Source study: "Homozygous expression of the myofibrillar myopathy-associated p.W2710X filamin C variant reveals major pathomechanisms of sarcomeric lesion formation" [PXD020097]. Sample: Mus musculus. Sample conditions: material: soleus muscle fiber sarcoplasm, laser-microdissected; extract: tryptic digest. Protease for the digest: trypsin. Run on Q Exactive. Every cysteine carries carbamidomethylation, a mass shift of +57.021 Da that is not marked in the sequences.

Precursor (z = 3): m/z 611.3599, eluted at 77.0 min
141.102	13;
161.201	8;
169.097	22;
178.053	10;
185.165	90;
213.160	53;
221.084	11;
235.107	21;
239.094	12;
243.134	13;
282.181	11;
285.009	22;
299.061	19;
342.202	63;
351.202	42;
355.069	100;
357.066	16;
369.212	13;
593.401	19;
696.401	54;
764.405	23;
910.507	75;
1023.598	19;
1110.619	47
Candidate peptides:
1. VLEVPALSLGGAIGSAHLK (90%)
Modifications: none; Monoisotopic mass: 1831.0567 Da; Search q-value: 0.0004; Protein match: Synemin (Synm, Q70IV5); Protein positions: 891-909
Matched peaks: 141.102 (internal PA-CO), 169.097 (internal PA), 185.165 (a2+), 213.160 (b2+), 243.134 (internal LE), 282.181 (internal PAL), 342.202 (b3+), 369.212 (internal PALS), 696.401 (y15++), 910.507 (y10+), 1023.598 (y11+), 1110.619 (y12+)